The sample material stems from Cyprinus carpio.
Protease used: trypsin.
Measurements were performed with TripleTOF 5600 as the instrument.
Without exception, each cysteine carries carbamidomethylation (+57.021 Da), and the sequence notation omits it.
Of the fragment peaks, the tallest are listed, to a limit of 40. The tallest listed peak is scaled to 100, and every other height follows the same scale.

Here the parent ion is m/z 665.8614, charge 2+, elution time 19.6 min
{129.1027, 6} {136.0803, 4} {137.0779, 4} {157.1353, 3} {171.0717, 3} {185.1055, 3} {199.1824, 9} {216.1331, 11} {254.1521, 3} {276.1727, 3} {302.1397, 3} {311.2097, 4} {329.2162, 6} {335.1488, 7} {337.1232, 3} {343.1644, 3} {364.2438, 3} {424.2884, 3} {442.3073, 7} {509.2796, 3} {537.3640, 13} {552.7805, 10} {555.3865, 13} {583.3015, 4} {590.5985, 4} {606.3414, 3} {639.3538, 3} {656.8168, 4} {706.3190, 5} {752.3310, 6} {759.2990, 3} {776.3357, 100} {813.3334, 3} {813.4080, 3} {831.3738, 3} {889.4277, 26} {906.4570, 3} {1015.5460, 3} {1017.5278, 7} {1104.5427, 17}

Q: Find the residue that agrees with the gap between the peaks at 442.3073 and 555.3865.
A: Peak-to-peak difference 113.0792; matches leucine or isoleucine (L/I), residue mass 113.0841.

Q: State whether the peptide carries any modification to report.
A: Modifications to report: none.

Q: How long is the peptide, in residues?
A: The peptide has 11 residues.

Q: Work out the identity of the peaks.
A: 335.1488 (y2), 776.3357 (y6), 889.4277 (y7), 1017.5278 (y8), 1104.5427 (y9), 552.7805 (y9^2+), 442.3073 (b4), 555.3865 (b5), 759.2990 (y6-17), 424.2884 (b4-18), 199.1824 (a2), 216.1331 (int SK)

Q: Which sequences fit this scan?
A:
1) ILSKLPTNECR (near certain)

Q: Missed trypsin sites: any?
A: Cleavage did not occur after K4; the total is 1.

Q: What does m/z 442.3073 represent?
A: The peak at m/z 442.3073 is assigned to b4, which represents the first 4 residues (ILSK), charge 1+.

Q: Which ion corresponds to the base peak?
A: m/z 776.3357 is y6: the last 6 residues (PTNECR), charge 1+.